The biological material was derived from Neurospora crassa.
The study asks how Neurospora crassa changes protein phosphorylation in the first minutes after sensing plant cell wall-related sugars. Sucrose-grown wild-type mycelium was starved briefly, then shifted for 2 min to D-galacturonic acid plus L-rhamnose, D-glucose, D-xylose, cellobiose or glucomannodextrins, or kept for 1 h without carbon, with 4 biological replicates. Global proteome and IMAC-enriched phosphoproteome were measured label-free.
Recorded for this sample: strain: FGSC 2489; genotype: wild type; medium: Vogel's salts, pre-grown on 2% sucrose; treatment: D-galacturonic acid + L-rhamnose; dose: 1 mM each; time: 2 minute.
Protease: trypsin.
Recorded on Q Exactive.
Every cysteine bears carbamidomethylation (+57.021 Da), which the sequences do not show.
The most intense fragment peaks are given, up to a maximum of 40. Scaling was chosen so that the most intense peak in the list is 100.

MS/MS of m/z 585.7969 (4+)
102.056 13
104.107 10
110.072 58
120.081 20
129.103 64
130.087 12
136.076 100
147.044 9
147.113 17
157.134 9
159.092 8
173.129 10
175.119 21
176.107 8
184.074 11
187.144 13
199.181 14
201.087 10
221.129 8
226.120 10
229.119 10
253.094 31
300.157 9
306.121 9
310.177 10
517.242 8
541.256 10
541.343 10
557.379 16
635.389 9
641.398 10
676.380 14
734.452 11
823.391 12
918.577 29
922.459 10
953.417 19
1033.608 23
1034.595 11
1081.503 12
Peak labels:
  147.113 y1 +K
  310.177 y2 +Y
  953.417 y8
  1081.503 y9 +K
  541.256 y9++
  129.103 y1-H2O
  130.087 y1-NH3
  102.056 imm. E
  136.076 imm. Y
Best hit: YNKLQAELDAIKAEQDEAYK
Match probability: 60%
Neutral mass: 2339.158 Da